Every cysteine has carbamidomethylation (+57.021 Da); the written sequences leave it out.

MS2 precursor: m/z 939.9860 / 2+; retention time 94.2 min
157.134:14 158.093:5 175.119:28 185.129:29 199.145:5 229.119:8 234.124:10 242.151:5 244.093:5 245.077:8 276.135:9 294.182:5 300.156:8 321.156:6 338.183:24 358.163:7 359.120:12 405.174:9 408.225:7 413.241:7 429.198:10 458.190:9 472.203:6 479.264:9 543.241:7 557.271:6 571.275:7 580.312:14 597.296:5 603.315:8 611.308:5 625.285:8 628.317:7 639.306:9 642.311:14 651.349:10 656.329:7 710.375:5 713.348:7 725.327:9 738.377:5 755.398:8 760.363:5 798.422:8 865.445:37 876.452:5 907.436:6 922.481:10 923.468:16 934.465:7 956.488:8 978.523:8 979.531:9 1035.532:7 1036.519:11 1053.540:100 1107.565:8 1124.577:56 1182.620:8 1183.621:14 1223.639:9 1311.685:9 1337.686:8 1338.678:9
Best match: IALDENVAPGTFATANFK, probability 99%
PTMs: none; Formula: C85H131N21O27; Monoisotopic mass: 1877.9523 Da; Matched intensity: 57%; Observed mass: 1877.957 Da
Annotation: y2 = 294.182, y3 = 408.225, y4 = 479.264, y5 = 580.312, y6 = 651.349, y7 = 798.422, y9 = 956.488, y10 = 1053.540, y11 = 1124.577, y12 = 1223.639, y13 = 1337.686, b2 = 185.129, b4 = 413.241, b6 = 656.329, b7 = 755.398, y10-H2O = 1035.532, y10-NH3 = 1036.519, y12-H2O²⁺ = 603.315, b6-NH3 = 639.306, b7-NH3 = 738.377, a2 = 157.134, internal LD = 229.119, internal EN = 244.093, internal DE = 245.077, internal ALD = 300.156, internal LDE = 358.163, internal DEN = 359.120, internal ALDE = 429.198, internal DENV = 458.190, internal LDEN = 472.203, y13+i = 1338.678

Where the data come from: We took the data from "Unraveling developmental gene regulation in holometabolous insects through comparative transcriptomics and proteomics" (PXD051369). The sample originates from Bombyx mori. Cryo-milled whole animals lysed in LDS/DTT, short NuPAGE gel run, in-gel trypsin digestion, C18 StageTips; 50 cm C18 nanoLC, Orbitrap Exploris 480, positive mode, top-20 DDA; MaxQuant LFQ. The sample was digested using trypsin. Instrument: Orbitrap Exploris 480; fragmentation: HCD.